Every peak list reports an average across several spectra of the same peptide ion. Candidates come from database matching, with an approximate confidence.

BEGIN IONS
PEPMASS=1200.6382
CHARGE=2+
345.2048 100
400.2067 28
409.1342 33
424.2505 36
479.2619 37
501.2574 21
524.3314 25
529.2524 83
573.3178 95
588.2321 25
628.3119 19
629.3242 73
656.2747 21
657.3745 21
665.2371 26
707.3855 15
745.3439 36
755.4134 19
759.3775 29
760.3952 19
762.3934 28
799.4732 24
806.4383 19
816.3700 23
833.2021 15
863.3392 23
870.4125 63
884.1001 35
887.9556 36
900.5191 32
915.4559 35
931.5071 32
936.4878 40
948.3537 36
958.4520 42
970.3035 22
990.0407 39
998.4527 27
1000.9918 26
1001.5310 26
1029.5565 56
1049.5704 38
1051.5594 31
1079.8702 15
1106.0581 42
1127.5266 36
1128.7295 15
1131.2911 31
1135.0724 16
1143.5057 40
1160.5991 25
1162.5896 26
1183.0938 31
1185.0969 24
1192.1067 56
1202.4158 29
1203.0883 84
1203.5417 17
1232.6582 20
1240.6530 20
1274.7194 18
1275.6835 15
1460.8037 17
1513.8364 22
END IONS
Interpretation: NSVVEVNQSGLLMETLIDITPK
P(correct): 0.99
Other contenders: none
Modified residues: none | Formula: C104H178N26O36S | Calculated mass: 2399.2618 Da | Cleavages seen: 11 of 21 | Order not fixed by the main ion series: N1-V4, N7-Q8, S9-L11, D18-I19, T20-K22
Fragment ions: 345.2048: y3 | 400.2067: b4 | 501.2574: a5 | 529.2524: b5 | 573.3178: y5 | 628.3119: b6 | 799.4732: y7 | 870.4125: b8 | 900.5191: y8 | 936.4878: y17++ | 1000.9918: y18++ | 1029.5565: y9 | 1127.5266: b11 | 1135.0724: y21-NH3++ | 1160.5991: y10 | 1192.1067: prec-NH3++

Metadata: Sample organism: Zea mays. Fragmentation type: CID.